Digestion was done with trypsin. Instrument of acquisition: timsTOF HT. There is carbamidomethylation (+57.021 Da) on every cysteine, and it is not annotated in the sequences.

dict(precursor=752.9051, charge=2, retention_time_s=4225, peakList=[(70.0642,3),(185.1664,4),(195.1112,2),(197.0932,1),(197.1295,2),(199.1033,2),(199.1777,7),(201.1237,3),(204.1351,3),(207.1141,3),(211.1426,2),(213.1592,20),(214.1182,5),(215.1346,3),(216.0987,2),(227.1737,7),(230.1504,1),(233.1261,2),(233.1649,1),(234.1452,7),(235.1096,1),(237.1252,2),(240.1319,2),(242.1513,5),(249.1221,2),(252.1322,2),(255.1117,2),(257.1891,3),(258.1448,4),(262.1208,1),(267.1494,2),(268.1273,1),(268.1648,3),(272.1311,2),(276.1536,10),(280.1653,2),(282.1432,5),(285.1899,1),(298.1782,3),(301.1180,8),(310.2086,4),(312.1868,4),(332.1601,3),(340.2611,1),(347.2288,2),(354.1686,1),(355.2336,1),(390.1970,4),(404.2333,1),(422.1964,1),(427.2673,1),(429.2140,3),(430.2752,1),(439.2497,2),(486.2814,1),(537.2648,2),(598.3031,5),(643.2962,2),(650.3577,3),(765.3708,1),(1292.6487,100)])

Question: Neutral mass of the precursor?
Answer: Take the m/z, subtract 1.00728, multiply what remains by 2, and you get 1503.796 Da.

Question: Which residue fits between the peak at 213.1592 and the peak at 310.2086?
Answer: That is a gap of 97.0494, so it matches proline (P) (residue mass 97.0528).

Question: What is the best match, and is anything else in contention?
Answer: VLPPSFVDIFNEK
Probability correct: 0.99

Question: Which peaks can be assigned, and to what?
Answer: 70.06 (immonium P) | 185.17 (a_2) | 195.11 (internal-PP) | 211.14 (internal-LP) | 213.16 (b_2) | 258.14 (y_2-18) | 276.15 (y_2) | 282.14 (internal-PPS) | 310.21 (b_3) | 332.16 (internal-PSF) | 390.20 (y_3) | 429.21 (internal-PPSF) | 537.26 (y_4) | 598.30 (y_10(2+)) | 650.36 (y_5) | 765.37 (y_6) | 1292.65 (y_11)

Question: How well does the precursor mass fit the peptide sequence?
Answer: Theoretical m/z 752.9059; mass error -1.1 ppm.

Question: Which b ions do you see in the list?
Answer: b2 and b3.

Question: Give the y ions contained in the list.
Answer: y2, y3, y4, y5, y6, y10 and y11.